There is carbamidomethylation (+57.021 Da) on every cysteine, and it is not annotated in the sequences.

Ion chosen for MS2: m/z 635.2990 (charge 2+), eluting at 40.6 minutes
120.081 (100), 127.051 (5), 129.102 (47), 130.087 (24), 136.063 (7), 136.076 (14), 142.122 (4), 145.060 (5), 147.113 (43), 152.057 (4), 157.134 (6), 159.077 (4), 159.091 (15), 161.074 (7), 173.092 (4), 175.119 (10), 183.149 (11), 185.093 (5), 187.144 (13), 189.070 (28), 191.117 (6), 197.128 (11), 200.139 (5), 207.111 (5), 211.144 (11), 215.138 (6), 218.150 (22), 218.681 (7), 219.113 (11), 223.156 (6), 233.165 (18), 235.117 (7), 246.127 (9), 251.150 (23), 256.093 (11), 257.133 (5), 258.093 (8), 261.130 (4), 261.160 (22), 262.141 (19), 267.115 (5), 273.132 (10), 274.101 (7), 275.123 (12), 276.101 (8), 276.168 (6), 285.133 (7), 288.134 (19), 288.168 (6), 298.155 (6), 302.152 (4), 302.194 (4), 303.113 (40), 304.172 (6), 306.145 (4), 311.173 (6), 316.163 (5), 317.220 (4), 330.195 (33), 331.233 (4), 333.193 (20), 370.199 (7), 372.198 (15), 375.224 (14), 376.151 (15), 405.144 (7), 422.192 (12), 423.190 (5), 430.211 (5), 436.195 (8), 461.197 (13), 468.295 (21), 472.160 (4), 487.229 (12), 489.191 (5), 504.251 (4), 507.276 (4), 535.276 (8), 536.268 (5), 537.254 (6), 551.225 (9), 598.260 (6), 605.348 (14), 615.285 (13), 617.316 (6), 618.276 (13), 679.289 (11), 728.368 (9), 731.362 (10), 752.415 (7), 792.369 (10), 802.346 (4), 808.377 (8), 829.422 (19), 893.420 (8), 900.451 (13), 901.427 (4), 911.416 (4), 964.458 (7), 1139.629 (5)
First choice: ASFATLQDM[+15.9949]GGR
Certainty: 0.99
Close rivals: none close
Modified residues: oxidation on M9
Chemical formula: C52H84N16O19S
Theoretical neutral mass: 1268.5819 Da
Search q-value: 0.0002
Species: Proteus mirabilis
Neutral mass: 1268.583 Da
Explained peaks: 120.08 is imm F, 159.08 is b2, 175.12 is y1, 288.13 is b3-H2O, 306.15 is b3, 372.20 is y4-CH4SO, 436.20 is y4, 487.23 is y5-CH4SO, 551.23 is y5, 615.29 is y6-CH4SO, 679.29 is y6, 728.37 is y7-CH4SO, 792.37 is y7, 829.42 is y8-CH4SO, 893.42 is y8, 900.45 is y9-CH4SO, 964.46 is y9
Probable second peptide in the scan: MGSEIFHHLAK (2+), giving 147.11 is y1, 189.07 is b2, 218.15 is y2, 276.10 is b3, 331.23 is y3, 405.14 is b4, 468.30 is y4

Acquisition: Organisms in this study: Candida albicans and Proteus mirabilis HI4320. Recorded for this sample: strain: HI4320; medium: KBM cell culture medium; treatment: none (unconditioned medium); time: 5 h. Proteolysis: trypsin. The instrument was Q Exactive HF.